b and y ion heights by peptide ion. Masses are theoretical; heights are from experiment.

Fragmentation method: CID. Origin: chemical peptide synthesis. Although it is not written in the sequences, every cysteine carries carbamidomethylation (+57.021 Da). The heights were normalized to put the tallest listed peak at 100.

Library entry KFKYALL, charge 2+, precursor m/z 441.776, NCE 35
132.102 / 9 y1, 245.186 / 14 y2
276.171 / 12 b2, 319.687 / 1 b5++
376.229 / 100 b6++, 377.729 / 1 y6++
404.266 / 8 b3, 479.286 / 4 y4
567.329 / 6 b4, 607.381 / 19 y5
638.366 / 17 b5, 751.450 / 36 b6
754.450 / 90 y6

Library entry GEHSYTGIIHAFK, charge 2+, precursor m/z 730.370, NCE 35
294.181 / 7 y2, 324.130 / 10 b3
338.140 / 3 b6++, 365.218 / 10 y3
366.651 / 4 b7++, 393.237 / 4 y7++
411.162 / 10 b4, 423.193 / 1 b8++
443.761 / 2 y8++, 479.735 / 1 b9++
502.277 / 20 y4, 548.265 / 8 b10++
568.809 / 2 y10++, 574.226 / 16 b5
583.783 / 28 b11++, 615.361 / 19 y5
637.338 / 100 y11++, 657.317 / 36 b12++
675.273 / 15 b6, 701.859 / 13 y12++
785.467 / 30 y7, 845.379 / 17 b8
886.515 / 46 y8, 958.463 / 23 b9
1049.578 / 38 y9, 1095.522 / 14 b10
1136.610 / 47 y10, 1166.559 / 14 b11
1273.669 / 2 y11, 1313.627 / 6 b12

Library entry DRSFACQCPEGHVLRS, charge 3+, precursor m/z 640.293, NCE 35
253.622 / 2 b4++, 262.151 / 5 y2
272.135 / 4 b2, 289.140 / 11 b5++
306.185 / 7 y5++, 334.696 / 8 y6++
359.167 / 1 b3, 369.155 / 11 b6++
375.235 / 14 y3, 399.217 / 2 y7++
433.185 / 12 b7++, 447.743 / 37 y8++
474.303 / 21 y4, 506.236 / 11 b4
513.200 / 20 b8++, 527.759 / 16 y9++
561.726 / 3 b9++, 577.273 / 34 b5
591.788 / 4 y10++, 611.362 / 55 y5
626.248 / 9 b10++, 654.758 / 2 b11++
668.384 / 33 y6, 671.803 / 4 y11++
707.322 / 8 y12++, 723.288 / 25 b12++
737.304 / 22 b6, 772.822 / 13 b13++
780.856 / 5 y13++, 797.426 / 12 y7
824.372 / 11 y14++, 829.364 / 15 b14++
865.362 / 32 b7, 894.479 / 100 y8
907.415 / 5 b15++, 1025.393 / 25 b8
1054.510 / 11 y9, 1182.568 / 2 y10
1251.488 / 3 b10, 1308.510 / 3 b11

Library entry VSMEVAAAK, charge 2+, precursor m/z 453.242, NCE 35
147.113 / 1 y1, 187.108 / 28 b2
218.150 / 3 y2, 289.187 / 7 y3
318.148 / 1 b3, 360.224 / 35 y4
403.707 / 3 y8++, 447.191 / 3 b4
459.293 / 5 y5, 546.259 / 6 b5
588.335 / 27 y6, 617.296 / 4 b6
688.333 / 4 b7, 719.376 / 100 y7
759.371 / 3 b8, 806.408 / 32 y8

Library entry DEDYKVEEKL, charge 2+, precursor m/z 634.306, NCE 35
245.077 / 15 b2, 260.197 / 27 y2
309.179 / 2 y5++, 326.135 / 7 b5++
360.104 / 28 b3, 373.226 / 3 y6++
375.669 / 20 b6++, 389.239 / 35 y3
440.190 / 5 b7++, 454.758 / 20 y7++
504.711 / 47 b8++, 512.271 / 38 y8++
518.282 / 15 y4, 523.167 / 13 b4
568.759 / 72 b9++, 576.793 / 70 y9++
617.350 / 100 y5, 651.262 / 3 b5
745.445 / 17 y6, 750.330 / 15 b6
879.373 / 32 b7, 908.509 / 18 y7
1008.416 / 37 b8, 1023.536 / 13 y8
1136.511 / 8 b9

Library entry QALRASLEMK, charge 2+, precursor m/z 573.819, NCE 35
278.153 / 40 y2, 407.196 / 4 y3
417.729 / 2 y7++, 435.246 / 4 b8++
469.288 / 4 b4, 474.271 / 4 y8++
500.766 / 9 b9++, 509.789 / 5 y9++
520.280 / 4 y4, 540.325 / 4 b5
607.312 / 4 y5, 627.357 / 2 b6
678.349 / 5 y6, 740.441 / 11 b7
834.450 / 4 y7, 869.484 / 100 b8
947.534 / 4 y8, 1000.524 / 30 b9
1018.571 / 5 y9

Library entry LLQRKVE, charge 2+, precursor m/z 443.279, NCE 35
148.060 / 6 y1, 227.175 / 8 b2
247.129 / 10 y2, 266.166 / 2 y4++
320.219 / 4 b5++, 330.195 / 10 y5++
355.234 / 2 b3, 369.753 / 100 b6++
375.224 / 3 y3, 386.737 / 22 y6++
511.335 / 3 b4, 531.325 / 6 y4
639.430 / 25 b5, 659.383 / 29 y5
738.498 / 7 b6, 772.468 / 3 y6

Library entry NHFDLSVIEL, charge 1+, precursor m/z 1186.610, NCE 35
399.178 / 3 b3, 514.204 / 9 b4
627.289 / 25 b5, 714.321 / 14 b6
813.389 / 38 b7, 926.473 / 100 b8
935.508 / 3 y8, 1055.516 / 89 b9
1072.567 / 4 y9